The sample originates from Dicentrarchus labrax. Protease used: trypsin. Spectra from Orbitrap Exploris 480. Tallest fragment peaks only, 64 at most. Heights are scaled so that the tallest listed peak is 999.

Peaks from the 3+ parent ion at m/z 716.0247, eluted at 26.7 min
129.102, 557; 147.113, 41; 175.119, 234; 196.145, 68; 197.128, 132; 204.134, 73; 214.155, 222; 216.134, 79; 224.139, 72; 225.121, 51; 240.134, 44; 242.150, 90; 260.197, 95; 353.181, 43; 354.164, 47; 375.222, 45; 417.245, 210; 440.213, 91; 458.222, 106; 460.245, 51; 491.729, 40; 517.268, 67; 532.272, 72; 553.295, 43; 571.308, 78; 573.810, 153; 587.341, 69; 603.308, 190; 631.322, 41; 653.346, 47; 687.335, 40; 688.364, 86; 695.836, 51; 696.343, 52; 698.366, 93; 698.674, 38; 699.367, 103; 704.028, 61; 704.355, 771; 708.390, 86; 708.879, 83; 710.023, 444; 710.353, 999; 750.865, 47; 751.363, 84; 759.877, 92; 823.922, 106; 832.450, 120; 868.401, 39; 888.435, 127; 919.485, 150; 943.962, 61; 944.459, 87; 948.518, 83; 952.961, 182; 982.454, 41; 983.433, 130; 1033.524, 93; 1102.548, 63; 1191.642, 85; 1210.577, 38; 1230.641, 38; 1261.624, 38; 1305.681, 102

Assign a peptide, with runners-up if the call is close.
QLEEKQEDLNSKTADIER
Confidence in the match: 99%

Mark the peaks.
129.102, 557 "n/a"; 147.113, 41 "n/a"; 175.119, 234 "y(1)"; 196.145, 68 "n/a"; 197.128, 132 "n/a"; 204.134, 73 "n/a"; 214.155, 222 "a(2)"; 216.134, 79 "internal SK"; 224.139, 72 "b(2)-18"; 225.121, 51 "b(2)-17"; 240.134, 44 "n/a"; 242.150, 90 "b(2)"; 260.197, 95 "n/a"; 353.181, 43 "b(3)-18"; 354.164, 47 "b(3)-17"; 375.222, 45 "n/a"; 417.245, 210 "y(3)"; 440.213, 91 "n/a"; 458.222, 106 "n/a"; 460.245, 51 "y(8)(2+)"; 491.729, 40 "b(8)-18(2+)"; 517.268, 67 "y(9)(2+)"; 532.272, 72 "y(4)"; 553.295, 43 "n/a"; 571.308, 78 "n/a"; 573.810, 153 "y(10)(2+)"; 587.341, 69 "n/a"; 603.308, 190 "y(5)"; 631.322, 41 "y(11)(2+)"; 653.346, 47 "n/a"; 687.335, 40 "y(6)-17"; 688.364, 86 "n/a"; 695.836, 51 "y(12)(2+)"; 696.343, 52 "y(12)(2+) 13C"; 698.366, 93 "n/a"; 698.674, 38 "n/a"; 699.367, 103 "n/a"; 704.028, 61 "n/a"; 704.355, 771 "y(6)"; 708.390, 86 "n/a"; 708.879, 83 "n/a"; 710.023, 444 "prec-18(3+)"; 710.353, 999 "prec-17(3+)"; 750.865, 47 "y(13)-18(2+)"; 751.363, 84 "y(13)-17(2+)"; 759.877, 92 "y(13)(2+)"; 823.922, 106 "y(14)(2+)"; 832.450, 120 "y(7)"; 868.401, 39 "b(7)-17"; 888.435, 127 "y(15)(2+)"; 919.485, 150 "y(8)"; 943.962, 61 "y(16)-18(2+)"; 944.459, 87 "y(16)-18(2+) 13C"; 948.518, 83 "n/a"; 952.961, 182 "y(16)(2+)"; 982.454, 41 "b(8)-18"; 983.433, 130 "b(8)-17"; 1033.524, 93 "y(9)"; 1102.548, 63 "n/a"; 1191.642, 85 "n/a"; 1210.577, 38 "n/a"; 1230.641, 38 "n/a"; 1261.624, 38 "y(11)"; 1305.681, 102 "n/a"